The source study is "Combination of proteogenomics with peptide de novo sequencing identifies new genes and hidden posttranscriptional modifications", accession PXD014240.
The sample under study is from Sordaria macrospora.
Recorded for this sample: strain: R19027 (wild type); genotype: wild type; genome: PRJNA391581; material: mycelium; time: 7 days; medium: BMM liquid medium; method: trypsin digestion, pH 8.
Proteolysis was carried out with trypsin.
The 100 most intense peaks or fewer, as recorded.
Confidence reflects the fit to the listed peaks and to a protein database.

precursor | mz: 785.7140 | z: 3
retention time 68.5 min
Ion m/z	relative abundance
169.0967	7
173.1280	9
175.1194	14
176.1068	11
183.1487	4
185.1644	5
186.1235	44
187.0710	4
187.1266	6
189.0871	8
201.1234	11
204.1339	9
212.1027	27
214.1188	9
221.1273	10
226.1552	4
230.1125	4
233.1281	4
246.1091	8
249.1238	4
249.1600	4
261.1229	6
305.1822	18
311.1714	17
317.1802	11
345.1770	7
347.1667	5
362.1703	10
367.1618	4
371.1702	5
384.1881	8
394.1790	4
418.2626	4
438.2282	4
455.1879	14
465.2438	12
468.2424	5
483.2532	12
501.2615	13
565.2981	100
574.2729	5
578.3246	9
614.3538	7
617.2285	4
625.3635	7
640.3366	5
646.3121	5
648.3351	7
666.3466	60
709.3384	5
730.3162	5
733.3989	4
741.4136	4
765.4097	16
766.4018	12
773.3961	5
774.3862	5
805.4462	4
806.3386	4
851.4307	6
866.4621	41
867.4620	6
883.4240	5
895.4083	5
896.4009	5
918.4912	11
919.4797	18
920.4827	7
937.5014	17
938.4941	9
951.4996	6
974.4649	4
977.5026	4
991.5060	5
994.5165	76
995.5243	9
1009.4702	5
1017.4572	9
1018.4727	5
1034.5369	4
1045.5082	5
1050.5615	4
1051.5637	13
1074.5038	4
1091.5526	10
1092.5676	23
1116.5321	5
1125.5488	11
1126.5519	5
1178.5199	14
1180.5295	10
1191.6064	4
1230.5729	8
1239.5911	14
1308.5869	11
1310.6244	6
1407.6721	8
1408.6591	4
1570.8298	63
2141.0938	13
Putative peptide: STGVGVIAEC[Carbamidomethyl]AANMGATVTPYTGK (prob. 99%)
Mods: carbamidomethylation on C10; Precursor mass error: -1.9 ppm; Cleavages seen: 18 of 23; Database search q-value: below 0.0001
Matched peaks: {"173.1280": "internal TV-CO", "186.1235": "y2-H2O", "187.1266": "y2-H2O M+1", "189.0871": "b2", "201.1234": "internal TV", "204.1339": "y2", "212.1027": "internal GAT-H2O", "214.1188": "internal GVG", "230.1125": "internal GAT", "233.1281": "internal PY-CO", "246.1091": "b3", "261.1229": "internal PY", "305.1822": "y3", "317.1802": "a4", "345.1770": "b4", "362.1703": "internal TPY", "384.1881": "b5-H2O", "468.2424": "y4", "483.2532": "b6-H2O", "501.2615": "b6", "565.2981": "y5", "614.3538": "b7", "648.3351": "y6-H2O", "666.3466": "y6", "765.4097": "y7", "866.4621": "y8", "867.4620": "y8 M+1", "919.4797": "y9-H2O", "920.4827": "y9-H2O M+1", "937.5014": "y9", "974.4649": "b10", "977.5026": "y10-NH3", "994.5165": "y10", "995.5243": "y10 M+1", "1045.5082": "b11", "1116.5321": "b12", "1125.5488": "y11", "1126.5519": "y11 M+1", "1230.5729": "b13", "1239.5911": "y12", "1310.6244": "y13"}